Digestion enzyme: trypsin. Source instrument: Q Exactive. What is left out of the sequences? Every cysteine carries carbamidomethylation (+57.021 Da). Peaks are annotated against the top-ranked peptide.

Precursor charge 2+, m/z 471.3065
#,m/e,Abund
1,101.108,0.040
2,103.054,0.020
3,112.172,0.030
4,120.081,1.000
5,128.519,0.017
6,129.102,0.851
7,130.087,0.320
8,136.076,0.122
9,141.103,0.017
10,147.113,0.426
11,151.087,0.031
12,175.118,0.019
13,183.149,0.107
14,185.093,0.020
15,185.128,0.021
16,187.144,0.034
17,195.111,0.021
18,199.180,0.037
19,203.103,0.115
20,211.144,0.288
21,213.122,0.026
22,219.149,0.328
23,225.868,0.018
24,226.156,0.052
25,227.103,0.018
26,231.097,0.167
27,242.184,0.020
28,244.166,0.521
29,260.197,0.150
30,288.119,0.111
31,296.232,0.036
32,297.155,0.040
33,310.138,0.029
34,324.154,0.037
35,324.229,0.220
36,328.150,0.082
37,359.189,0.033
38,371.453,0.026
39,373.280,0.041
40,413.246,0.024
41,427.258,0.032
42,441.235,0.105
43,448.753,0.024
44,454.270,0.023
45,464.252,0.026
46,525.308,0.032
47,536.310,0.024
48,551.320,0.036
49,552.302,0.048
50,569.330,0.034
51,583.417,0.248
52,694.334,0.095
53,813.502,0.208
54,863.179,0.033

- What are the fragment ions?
  147.113 is y_1 +K; 260.197 is y_2 +L; 373.280 is y_3 +I; 583.417 is y_5 +PL; 813.502 is y_7 +TE; 359.189 is b_3 +KTE; 569.330 is b_5 +PL; 129.102 is y_1-H2O; 130.087 is y_1-NH3; 242.184 is y_2-H2O; 213.122 is b_2-NH3; 551.320 is b_5-H2O; 552.302 is b_5-NH3; 101.108 is a_1; 310.138 is int. TEP-H2O; 324.229 is int. PLI; 328.150 is int. TEP; 441.235 is int. TEPL

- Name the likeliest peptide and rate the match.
  KTEPLILK [0.99]